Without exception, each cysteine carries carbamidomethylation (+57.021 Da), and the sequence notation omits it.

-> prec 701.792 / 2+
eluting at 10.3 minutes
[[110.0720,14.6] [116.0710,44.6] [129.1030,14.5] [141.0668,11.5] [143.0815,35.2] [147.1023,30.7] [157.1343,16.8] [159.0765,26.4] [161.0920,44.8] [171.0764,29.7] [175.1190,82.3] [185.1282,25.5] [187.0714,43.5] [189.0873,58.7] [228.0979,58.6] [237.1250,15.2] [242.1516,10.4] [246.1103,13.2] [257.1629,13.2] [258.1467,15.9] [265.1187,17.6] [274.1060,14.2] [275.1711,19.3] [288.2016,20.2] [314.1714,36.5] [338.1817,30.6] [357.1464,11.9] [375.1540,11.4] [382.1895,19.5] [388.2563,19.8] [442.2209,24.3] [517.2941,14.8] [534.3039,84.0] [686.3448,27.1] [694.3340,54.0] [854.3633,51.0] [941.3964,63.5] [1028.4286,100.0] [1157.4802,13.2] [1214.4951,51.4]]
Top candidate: STGESSCCPVYR 0.99
Mods: only the fixed ones; Theoretical neutral mass: 1401.5653 Da; Cleavages seen: 9 of 11; Protein: Pherophorin domain-containing protein (CHLRE_11g468800v5, A0A2K3D874); Residues whose order the peaks leave open: S1-T2, P9-V10
Fragment ions: 1028.4286 is y8, 534.3039 is y4, 175.1190 is y1, 941.3964 is y7, 189.0873 is b2, 228.0979 is b3-H2O, 694.3340 is y5, 1214.4951 is y10, 854.3633 is y6, 161.0920 is a2, 187.0714 is internal GE, 338.1817 is y2, 171.0764 is b2-H2O, 159.0765 is internal TG, 274.1060 is internal GES, 246.1103 is b3, 1157.4802 is y9, 141.0668 is internal TG-H2O, 375.1540 is b4

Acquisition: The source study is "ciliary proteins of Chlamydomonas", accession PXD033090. The sample was taken from Chlamydomonas reinhardtii. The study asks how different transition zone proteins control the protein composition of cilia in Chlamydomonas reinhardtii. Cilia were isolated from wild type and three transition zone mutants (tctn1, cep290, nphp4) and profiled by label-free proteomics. Conditions of this sample: strain: 21gr (CC-1690, mt+); genotype: wild type; material: cilia. The peptides result from digestion with trypsin. The spectra come from Q Exactive HF, and fragmentation was by HCD.